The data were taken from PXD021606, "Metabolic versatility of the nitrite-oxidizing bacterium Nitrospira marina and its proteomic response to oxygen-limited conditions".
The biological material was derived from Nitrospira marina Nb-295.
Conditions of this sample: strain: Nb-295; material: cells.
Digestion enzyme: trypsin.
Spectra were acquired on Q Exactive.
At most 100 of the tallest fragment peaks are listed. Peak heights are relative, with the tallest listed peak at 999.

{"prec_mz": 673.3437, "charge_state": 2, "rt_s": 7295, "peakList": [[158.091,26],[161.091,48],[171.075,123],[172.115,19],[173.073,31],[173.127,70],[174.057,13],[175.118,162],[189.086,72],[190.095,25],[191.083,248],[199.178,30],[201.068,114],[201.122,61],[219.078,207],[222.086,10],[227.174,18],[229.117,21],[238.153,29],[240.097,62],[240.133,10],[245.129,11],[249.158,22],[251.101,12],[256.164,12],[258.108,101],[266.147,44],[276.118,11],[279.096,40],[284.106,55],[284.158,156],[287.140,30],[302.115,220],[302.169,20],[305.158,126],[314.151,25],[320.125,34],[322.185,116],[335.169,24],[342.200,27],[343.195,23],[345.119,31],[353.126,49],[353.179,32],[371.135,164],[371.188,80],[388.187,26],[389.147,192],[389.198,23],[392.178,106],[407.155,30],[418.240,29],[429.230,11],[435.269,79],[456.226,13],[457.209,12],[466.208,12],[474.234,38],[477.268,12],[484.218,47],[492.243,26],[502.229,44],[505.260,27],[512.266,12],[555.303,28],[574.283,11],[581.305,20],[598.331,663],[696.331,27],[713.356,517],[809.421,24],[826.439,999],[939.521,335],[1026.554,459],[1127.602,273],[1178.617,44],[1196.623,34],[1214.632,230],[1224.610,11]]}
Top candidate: MSTSIIDYIFR
Assignment confidence: high
Mods: none
Formula: C61H96N14O18S
Calculated monoisotopic mass: 1344.6748 Da
Error: -1.4 ppm
Matched intensity: 85%
Backbone bonds with an ion: 10 of 10
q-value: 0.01
Precursor neutral mass: 1344.673 Da
Residues the ladder does not order: none
Peak identities: 826.44: y6, 598.33: y4, 713.36: y5, 1026.55: y8, 939.52: y7, 1127.60: y9, 191.08: a2, 1214.63: y10, 302.12: b3-18, 219.08: b2, 389.15: b4-18, 175.12: y1, 284.16: int TSI-18, 305.16: y2-17, 171.08: int ST-18, 322.19: y2, 201.07: b2-18, 392.18: int IDY, 258.11: int STS-18, 435.27: y3, 189.09: int ST, 173.13: int SI-28, 201.12: int SI, 161.09: int ST-28, 502.23: b5-18, 279.10: int DY, 1196.62: y10-18, 320.13: b3, 407.16: b4, 199.18: int II-28, 418.24: y3-17, 555.30: y9-18^2, 505.26: int IIDY, 342.20: int IID, 696.33: y5-17, 158.09: y1-17, 809.42: y6-17, 389.20: int STSI, 229.12: int ID, 581.31: y4-17, 302.17: int TSI, 227.17: int II, 251.10: int DY-28, 276.12: int STS, 429.23: int SIID